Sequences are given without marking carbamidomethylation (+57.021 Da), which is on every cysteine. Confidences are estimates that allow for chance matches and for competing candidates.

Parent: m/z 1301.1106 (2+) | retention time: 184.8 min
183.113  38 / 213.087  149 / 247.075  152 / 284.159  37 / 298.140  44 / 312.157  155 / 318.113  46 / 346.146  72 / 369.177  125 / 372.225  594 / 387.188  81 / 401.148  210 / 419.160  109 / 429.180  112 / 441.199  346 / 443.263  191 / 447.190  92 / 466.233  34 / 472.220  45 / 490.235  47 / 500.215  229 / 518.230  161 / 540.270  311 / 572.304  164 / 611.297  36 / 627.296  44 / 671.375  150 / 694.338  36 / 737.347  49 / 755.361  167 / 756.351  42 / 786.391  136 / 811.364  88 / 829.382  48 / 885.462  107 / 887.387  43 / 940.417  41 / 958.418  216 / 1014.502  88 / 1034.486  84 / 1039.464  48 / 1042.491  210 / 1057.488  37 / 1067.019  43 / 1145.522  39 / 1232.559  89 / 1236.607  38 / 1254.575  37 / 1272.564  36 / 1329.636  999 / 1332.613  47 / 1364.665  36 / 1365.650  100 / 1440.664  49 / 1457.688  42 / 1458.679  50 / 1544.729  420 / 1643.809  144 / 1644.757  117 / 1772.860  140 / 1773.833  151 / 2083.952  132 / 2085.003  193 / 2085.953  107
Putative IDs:
* MDVTAPDVEVSQPSMEVDVEAPGAK, probability 99%
Calculated monoisotopic mass: 2600.1986 Da
Precursor mass error: +3.1 ppm
Share of listed intensity explained: 76%
Protein: Protein AHNAK2 (AHNAK2, Q8IVF2)
Position in protein: 3260-3284
Organism: Homo sapiens
Order not shown by the fragments: M1-D2, P6-V8, S14-M15, P22-K25
Fragment assignments:
y(4)	372.225
y(5)	443.263
y(6)	572.304
y(7)	671.375
y(8)	786.391
y(9)	885.462
y(10)	1014.502
y(12)	1232.559
y(13)	1329.636
y(14)	1457.688
y(15)	1544.729
y(16)	1643.809
y(17)	1772.860
y(20)	2083.952
y(20)++	1042.491
b(2)	247.075
b(3)	346.146
b(4)	447.190
b(5)	518.230
b(8)	829.382
b(9)	958.418
b(10)	1057.488
b(12)	1272.564
y(14)-NH3	1440.664
b(4)-H2O	429.180
b(5)-H2O	500.215
b(8)-H2O	811.364
b(9)-H2O	940.417
b(10)-H2O	1039.464
b(12)-H2O	1254.575
a(5)	490.235
int(PD)	213.087
int(EAP)	298.140
int(PDV)	312.157
int(DVTA)	387.188
int(PDVE)	441.199
int(PDVEV)	540.270
int(PDVEVS)	627.296
y(14) isotope	1458.679

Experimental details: Source species: Homo sapiens. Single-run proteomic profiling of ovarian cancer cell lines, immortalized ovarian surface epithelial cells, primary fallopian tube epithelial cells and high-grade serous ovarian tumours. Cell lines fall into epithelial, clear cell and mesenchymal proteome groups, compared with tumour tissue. Sample conditions: material: cell line; strain: SKOV3IP1. Enzymatic digestion was performed using trypsin. Fragmentation mode: HCD.